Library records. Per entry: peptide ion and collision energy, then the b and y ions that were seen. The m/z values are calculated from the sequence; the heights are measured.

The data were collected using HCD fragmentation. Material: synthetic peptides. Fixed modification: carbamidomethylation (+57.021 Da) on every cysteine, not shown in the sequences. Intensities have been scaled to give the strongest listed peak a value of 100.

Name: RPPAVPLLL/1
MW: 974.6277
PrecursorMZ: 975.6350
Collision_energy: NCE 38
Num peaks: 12
245.19 32 y2
254.16 54 b2
351.21 7 b3
358.27 7 y3
422.25 56 b4
455.32 84 y4
521.32 46 b5
554.39 15 y5
618.37 7 b6
731.46 25 b7
819.53 100 y8
844.54 80 b8

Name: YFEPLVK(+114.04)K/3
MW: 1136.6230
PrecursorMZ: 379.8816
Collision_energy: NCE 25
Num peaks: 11
147.11 24 y1
244.66 6 y3++
311.14 79 b2
349.73 87 y5++
389.25 98 y2
440.18 55 b3
488.32 100 y3
537.23 49 b4
601.40 17 y4
650.32 28 b5
698.46 66 y5

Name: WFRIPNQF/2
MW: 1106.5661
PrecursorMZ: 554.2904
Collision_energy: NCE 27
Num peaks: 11
166.09 100 y1
294.14 15 y2
407.72 20 b6++
471.75 37 b7++
490.26 11 b3
505.24 14 y4
603.34 33 b4
774.43 18 y6
814.44 42 b6
921.49 13 y7
942.49 35 b7

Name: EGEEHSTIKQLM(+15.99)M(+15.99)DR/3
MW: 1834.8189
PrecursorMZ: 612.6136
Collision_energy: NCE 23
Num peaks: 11
175.12 29 y1
413.18 29 y6++
477.23 29 y7++
570.27 57 b10++
627.81 100 y10++
696.34 86 y11++
697.30 43 y5
760.86 57 y12++
825.36 57 y6
831.36 43 b14++
883.38 29 b8

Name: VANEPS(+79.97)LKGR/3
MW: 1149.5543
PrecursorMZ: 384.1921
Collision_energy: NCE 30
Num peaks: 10
171.11 100 b2
175.12 55 y1
232.14 87 y2
285.16 15 b3
360.24 55 y3
369.19 73 y6++
473.32 37 y4
490.73 10 y8++
526.25 17 y9++
737.37 25 y6

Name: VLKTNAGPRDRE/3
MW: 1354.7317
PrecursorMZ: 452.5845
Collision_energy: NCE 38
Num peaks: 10
148.06 6 y1
213.16 5 b2
304.16 16 y2
365.19 4 y6++
400.70 6 y7++
419.19 4 y3
457.73 7 y8++
508.25 73 y9++
572.30 100 y10++
628.84 37 y11++

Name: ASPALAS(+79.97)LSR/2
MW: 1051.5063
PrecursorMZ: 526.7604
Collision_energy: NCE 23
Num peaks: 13
159.08 4 b2
175.12 2 y1
256.13 1 b3
327.17 5 b4
440.25 9 b5
447.73 100 y8++
491.24 3 y9++
511.29 5 b6
542.23 8 y4
613.27 13 y5
726.35 8 y6
797.39 3 y7
894.44 9 y8

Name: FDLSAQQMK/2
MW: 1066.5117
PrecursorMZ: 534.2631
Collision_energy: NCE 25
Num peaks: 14
147.11 8 y1
263.10 78 b2
278.15 6 y2
376.19 16 b3
403.22 23 y7++
406.21 7 y3
463.22 6 b4
534.26 44 b5
605.31 41 y5
662.31 1 b6
692.34 100 y6
790.37 1 b7
805.42 74 y7
920.45 28 y8

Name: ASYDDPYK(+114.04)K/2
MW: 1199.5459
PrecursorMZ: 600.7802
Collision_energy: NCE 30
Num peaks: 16
147.11 18 y1
159.08 14 b2
322.14 2 b3
325.19 5 y4++
382.70 2 y5++
389.25 18 y2
437.17 6 b4
521.75 19 y7++
552.19 6 b5
552.31 10 y3
565.26 8 y8++
649.37 100 y4
764.39 41 y5
879.42 47 y6
1042.48 19 y7
1129.52 3 y8

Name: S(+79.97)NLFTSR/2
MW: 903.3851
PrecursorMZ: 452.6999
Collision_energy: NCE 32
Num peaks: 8
175.12 9 y1
262.15 7 y2
282.05 6 b2
363.20 50 y3
395.13 3 b3
510.27 100 y4
623.35 20 y5
737.39 4 y6